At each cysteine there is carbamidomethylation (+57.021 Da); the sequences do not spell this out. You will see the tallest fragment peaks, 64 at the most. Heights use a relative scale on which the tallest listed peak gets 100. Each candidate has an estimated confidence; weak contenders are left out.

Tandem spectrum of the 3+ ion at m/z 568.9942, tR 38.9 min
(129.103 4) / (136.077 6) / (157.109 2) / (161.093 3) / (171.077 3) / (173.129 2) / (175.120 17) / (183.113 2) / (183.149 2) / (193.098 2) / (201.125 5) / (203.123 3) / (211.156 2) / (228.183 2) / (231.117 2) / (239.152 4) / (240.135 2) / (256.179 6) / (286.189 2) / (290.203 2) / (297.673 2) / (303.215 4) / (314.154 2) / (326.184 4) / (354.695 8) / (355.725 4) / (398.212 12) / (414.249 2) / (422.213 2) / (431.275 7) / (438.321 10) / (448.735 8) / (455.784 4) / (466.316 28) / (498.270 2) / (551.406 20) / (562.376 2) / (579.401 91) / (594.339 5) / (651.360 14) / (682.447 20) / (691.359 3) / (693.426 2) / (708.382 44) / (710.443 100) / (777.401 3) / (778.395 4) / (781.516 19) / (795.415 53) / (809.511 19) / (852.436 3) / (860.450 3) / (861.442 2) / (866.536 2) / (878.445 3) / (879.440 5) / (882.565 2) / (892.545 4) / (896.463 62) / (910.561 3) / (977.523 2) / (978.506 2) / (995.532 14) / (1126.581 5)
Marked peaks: 175.120 y1 | 303.215 y2 | 431.275 y3 | 594.339 y4 | 297.673 y4 2+ | 651.360 y5 | 326.184 y5 2+ | 708.382 y6 | 354.695 y6 2+ | 795.415 y7 | 398.212 y7 2+ | 896.463 y8 | 448.735 y8 2+ | 995.532 y9 | 498.270 y9 2+ | 1126.581 y10 | 256.179 b2 | 466.316 b4 | 579.401 b5 | 290.203 b5 2+ | 710.443 b6 | 355.725 b6 2+ | 809.511 b7 | 910.561 b8 | 455.784 b8 2+ | 157.109 y1-H2O | 286.189 y2-NH3 | 414.249 y3-NH3 | 691.359 y6-NH3 | 777.401 y7-H2O | 778.395 y7-NH3 | 878.445 y8-H2O | 879.440 y8-NH3 | 977.523 y9-H2O | 978.506 y9-NH3 | 239.152 b2-NH3 | 562.376 b5-NH3 | 892.545 b8-H2O | 228.183 a2 | 438.321 a4 | 551.406 a5 | 682.447 a6 | 781.516 a7 | 882.565 a8 | 173.129 int. VT-CO | 183.113 int. VT-H2O | 201.125 int. VT | 203.123 int. MV-CO | 231.117 int. MV | 136.077 immonium Y
Top hit: RVPILMVTSGGYQKR 99%
Modified residues: none | Formula: C75H129N23O20S | Monoisotopic mass: 1703.9505 Da | Mass error: +6.0 ppm | Protein: Histone deacetylase 11 (HDAC11, Q96DB2) | Residues: 293-307 | Order not shown by the fragments: R1-V2, P3-I4

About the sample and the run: organism=Homo sapiens. Protein digestion was performed with trypsin. Precursor fragmentation: HCD.